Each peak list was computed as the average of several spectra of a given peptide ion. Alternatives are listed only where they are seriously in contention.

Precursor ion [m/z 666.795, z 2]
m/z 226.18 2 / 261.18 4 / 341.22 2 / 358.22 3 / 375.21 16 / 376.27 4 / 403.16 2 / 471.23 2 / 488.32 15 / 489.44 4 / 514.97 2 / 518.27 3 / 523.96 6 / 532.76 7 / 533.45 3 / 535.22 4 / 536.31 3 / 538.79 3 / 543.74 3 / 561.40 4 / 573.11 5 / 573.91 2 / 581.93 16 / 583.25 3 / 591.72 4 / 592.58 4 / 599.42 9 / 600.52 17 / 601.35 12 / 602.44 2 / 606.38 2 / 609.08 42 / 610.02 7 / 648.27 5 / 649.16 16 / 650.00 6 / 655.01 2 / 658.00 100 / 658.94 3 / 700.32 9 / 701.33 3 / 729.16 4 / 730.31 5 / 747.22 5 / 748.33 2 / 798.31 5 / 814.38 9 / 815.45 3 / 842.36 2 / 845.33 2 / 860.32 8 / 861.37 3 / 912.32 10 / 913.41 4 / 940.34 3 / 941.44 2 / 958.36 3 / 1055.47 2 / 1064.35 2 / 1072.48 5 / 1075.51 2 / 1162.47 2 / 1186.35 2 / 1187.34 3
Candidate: IGSYNT[+79.9663]ELNNK (0.99)
Cleavages seen: 8 of 10; Residues whose order the peaks leave open: I1-G2, T6-E7
Fragment annotation:
mz,ion
261.18,y(2)
358.22,y(3)-NH3
375.21,y(3)
376.27,y(3) 13C
403.16,b(4)-H2O
471.23,y(4)-NH3
488.32,y(4)
489.44,y(4) 13C
518.27,b(5)-NH3
532.76,y(9)-H3PO4²⁺
535.22,b(5)
561.40,y(10)-H3PO4²⁺
581.93,y(9)²⁺
658.00,parent-H2O²⁺
700.32,y(6)-H3PO4
701.33,y(6)-H3PO4 13C
747.22,b(7)-H3PO4
748.33,b(7)-H3PO4 13C
798.31,y(6)
814.38,y(7)-H3PO4
815.45,y(7)-H3PO4 13C
845.33,b(7)
860.32,b(8)-H3PO4
861.37,b(8)-H3PO4 13C
912.32,y(7)
913.41,y(7) 13C
940.34,b(8)-H2O
958.36,b(8)
1055.47,b(9)-NH3
1072.48,b(9)
1075.51,y(8)
1162.47,y(9)
1186.35,b(10)

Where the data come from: Sample origin: Plasmodium falciparum. How were the ions fragmented? By CID. Fragment m/z values are accurate only to about 0.5.